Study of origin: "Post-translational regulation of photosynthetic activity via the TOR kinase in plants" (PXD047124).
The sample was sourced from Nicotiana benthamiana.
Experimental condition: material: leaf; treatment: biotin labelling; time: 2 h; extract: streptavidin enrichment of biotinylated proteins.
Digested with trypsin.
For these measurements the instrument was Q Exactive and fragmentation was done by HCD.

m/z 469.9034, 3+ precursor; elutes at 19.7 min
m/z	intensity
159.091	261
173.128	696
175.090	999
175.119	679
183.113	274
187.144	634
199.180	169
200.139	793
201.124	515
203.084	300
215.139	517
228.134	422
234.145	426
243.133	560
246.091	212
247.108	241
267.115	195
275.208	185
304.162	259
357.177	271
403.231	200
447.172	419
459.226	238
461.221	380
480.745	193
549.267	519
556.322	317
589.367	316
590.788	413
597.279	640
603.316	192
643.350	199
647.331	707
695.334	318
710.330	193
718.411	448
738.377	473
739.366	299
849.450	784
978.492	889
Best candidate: AMNLEMESNLKK
P(correct): 99%
Mods: none; Elemental formula: C58H102N16O20S2; Theoretical neutral mass: 1406.6898 Da; Error: -1.0 ppm; Matched intensity: 27%; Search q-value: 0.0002; Measured neutral mass: 1406.688 Da; Residues whose order the peaks leave open: A1-M2, N3-L4, S8-L10
Fragment ions:
159.091	261	n/a
173.128	696	n/a
175.090	999	a2
175.119	679	n/a
183.113	274	n/a
187.144	634	n/a
199.180	169	n/a
200.139	793	n/a
201.124	515	n/a
203.084	300	b2
215.139	517	n/a
228.134	422	n/a
234.145	426	n/a
243.133	560	n/a
246.091	212	n/a
247.108	241	n/a
267.115	195	n/a
275.208	185	y2
304.162	259	n/a
357.177	271	NLE internal
403.231	200	n/a
447.172	419	n/a
459.226	238	n/a
461.221	380	n/a
480.745	193	y8-H2O++
549.267	519	n/a
556.322	317	n/a
589.367	316	y5
590.788	413	n/a
597.279	640	n/a
603.316	192	y10++
643.350	199	n/a
647.331	707	n/a
695.334	318	n/a
710.330	193	n/a
718.411	448	y6
738.377	473	n/a
739.366	299	n/a
849.450	784	y7
978.492	889	y8